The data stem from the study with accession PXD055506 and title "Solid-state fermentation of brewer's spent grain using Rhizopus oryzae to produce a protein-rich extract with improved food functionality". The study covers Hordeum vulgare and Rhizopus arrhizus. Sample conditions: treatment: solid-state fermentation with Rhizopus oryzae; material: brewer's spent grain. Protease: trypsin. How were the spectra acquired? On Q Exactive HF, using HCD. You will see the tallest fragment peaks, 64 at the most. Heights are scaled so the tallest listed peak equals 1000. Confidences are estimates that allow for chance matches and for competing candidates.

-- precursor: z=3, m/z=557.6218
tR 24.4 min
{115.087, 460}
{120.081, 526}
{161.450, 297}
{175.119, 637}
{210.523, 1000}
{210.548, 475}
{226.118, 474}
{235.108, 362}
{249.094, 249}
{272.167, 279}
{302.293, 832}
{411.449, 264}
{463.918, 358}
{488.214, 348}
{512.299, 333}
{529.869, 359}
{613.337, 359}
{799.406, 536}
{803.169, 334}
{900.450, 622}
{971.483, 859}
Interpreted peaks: 175.119 y1 +R, 512.299 y4 +HTV, 613.337 y5 +T, 799.406 y7 +GE, 900.450 y8 +T, 971.483 y9 +A, 226.118 b2 +PQ, 488.214 b4 +DF, 120.081 imm. F
Candidate: PQDFVLATGETHTVR - very strong, 99%
Monoisotopic mass: 1669.8424 Da; Precursor mass error: +0.7 ppm; Explained intensity: 47%; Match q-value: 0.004